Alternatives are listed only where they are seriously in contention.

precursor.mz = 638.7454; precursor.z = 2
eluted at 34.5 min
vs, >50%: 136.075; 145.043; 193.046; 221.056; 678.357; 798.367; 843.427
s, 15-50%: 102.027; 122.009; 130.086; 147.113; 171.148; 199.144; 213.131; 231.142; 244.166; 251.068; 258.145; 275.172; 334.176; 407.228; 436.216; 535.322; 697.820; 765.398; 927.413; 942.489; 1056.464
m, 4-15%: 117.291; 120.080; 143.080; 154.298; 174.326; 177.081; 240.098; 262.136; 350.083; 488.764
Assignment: C[+45.9877]AEENC[+45.9877]FIQK
Certainty: 0.99
Formula: C51H81N13O17S4
Calculated mass: 1275.4756 Da
Mass error: +0.5 ppm
Share of listed intensity explained: 34%
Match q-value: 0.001
Neutral mass: 1275.476 Da
Order not shown by the fragments: C1-A2, N5-C6, F7-I8
Fragment ions: 193.046 is a2 | 798.367 is y6 | 927.413 is y7 | 1056.464 is y8 | 275.172 is y2 | 147.113 is y1 | 258.145 is y2-17 | 130.086 is y1-17 | 535.322 is y4 | 122.009 is a1 | 350.083 is b3 | 120.080 is F immonium

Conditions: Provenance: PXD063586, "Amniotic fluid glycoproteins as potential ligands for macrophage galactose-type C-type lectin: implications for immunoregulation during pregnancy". Sample from Homo sapiens. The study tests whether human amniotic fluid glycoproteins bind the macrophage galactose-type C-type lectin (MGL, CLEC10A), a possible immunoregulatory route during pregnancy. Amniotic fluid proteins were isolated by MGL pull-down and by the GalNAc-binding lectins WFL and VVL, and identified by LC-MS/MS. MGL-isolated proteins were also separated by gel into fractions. Conditions of this sample: material: amniotic fluid. Enzyme used for proteolysis: trypsin. Source instrument: Orbitrap Exploris 480.